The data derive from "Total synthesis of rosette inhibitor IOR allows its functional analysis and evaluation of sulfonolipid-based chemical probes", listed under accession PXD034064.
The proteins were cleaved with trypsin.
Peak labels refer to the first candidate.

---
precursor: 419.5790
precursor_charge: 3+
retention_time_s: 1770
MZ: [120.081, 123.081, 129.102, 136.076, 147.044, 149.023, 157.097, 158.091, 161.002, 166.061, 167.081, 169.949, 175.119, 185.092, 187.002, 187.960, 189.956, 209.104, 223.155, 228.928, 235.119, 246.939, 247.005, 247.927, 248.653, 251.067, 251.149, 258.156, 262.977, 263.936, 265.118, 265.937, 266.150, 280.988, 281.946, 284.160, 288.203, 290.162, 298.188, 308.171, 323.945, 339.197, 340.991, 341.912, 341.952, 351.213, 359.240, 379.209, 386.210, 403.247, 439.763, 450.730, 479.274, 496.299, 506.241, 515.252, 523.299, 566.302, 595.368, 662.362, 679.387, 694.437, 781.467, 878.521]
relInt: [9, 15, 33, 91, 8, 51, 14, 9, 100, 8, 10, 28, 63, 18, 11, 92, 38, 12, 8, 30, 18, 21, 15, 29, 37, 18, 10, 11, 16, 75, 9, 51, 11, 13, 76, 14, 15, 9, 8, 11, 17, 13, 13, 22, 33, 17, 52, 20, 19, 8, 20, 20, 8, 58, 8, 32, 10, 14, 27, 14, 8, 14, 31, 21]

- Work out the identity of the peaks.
    175.119 y1
  288.203 y2
  359.240 y3
  496.299 y4
  248.653 y4^2+
  595.368 y5
  298.188 y5^2+
  694.437 y6
  781.467 y7
  878.521 y8
  439.763 y8^2+
  339.197 y9^3+
  379.209 b4
  662.362 b7
  158.091 y1-NH3
  479.274 y4-NH3
  351.213 a4
  266.150 int(PSV-H2O)
  284.160 int(PSV)
  308.171 int(GLH)

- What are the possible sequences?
  AGLHPSVVHAIR
Reliability: 99%
Competing matches: -